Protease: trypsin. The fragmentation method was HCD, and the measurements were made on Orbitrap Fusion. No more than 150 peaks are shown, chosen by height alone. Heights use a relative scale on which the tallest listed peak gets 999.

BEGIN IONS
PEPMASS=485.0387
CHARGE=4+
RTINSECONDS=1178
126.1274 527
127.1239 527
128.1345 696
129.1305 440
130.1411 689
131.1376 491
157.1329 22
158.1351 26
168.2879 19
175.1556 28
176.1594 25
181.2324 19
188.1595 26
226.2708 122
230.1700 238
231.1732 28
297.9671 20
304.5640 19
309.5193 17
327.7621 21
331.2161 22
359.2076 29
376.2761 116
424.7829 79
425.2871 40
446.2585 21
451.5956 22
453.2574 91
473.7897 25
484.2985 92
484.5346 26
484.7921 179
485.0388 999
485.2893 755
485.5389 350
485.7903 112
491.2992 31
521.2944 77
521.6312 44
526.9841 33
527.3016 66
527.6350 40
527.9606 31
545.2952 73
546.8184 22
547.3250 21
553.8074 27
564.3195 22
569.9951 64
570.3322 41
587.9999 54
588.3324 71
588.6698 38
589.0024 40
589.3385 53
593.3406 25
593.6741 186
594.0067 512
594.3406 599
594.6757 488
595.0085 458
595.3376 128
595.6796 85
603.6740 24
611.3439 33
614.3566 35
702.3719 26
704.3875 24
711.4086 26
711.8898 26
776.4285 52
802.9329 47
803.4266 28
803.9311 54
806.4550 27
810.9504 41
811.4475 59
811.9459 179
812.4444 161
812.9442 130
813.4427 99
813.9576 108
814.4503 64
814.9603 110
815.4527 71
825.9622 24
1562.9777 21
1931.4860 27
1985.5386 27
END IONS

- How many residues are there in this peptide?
  The peptide is 8 residues long.

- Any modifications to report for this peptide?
  Yes. On the peptide: a TMT 6/10/11-plex tag on the N-terminus, a TMT 6/10/11-plex tag on K2, a TMT 6/10/11-plex tag on K6 and a TMT 6/10/11-plex tag on K8.

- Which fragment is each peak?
  * 126.13 = tag reporter
* 127.12 = tag reporter
* 128.13 = tag reporter
* 129.13 = tag reporter
* 130.14 = tag reporter
* 131.14 = tag reporter
* 230.17 = intact tag
* 231.17 = intact tag 13C
* 331.22 = a1
* 359.21 = b1
* 376.28 = y1
* 424.78 = y3(2+)
* 425.29 = y3(2+) 13C
* 473.79 = y4-17(2+)
* 485.04 = precursor(4+)
* 485.29 = precursor(4+) 13C
* 485.54 = precursor(4+) 13C2
* 485.79 = precursor(4+) 13C3
* 491.30 = y2
* 521.29 = b7(3+)
* 521.63 = b7(3+) 13C
* 526.98 = y7(3+)
* 545.30 = b5(2+)
* 546.82 = y5(2+)
* 547.33 = y5(2+) 13C
* 611.34 = y6(2+)

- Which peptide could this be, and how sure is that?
  #1 [TMT6plex]-EK[TMT6plex]EEDK[TMT6plex]DK[TMT6plex] (99%)

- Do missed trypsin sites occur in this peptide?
  n = 2; after K2 and K6.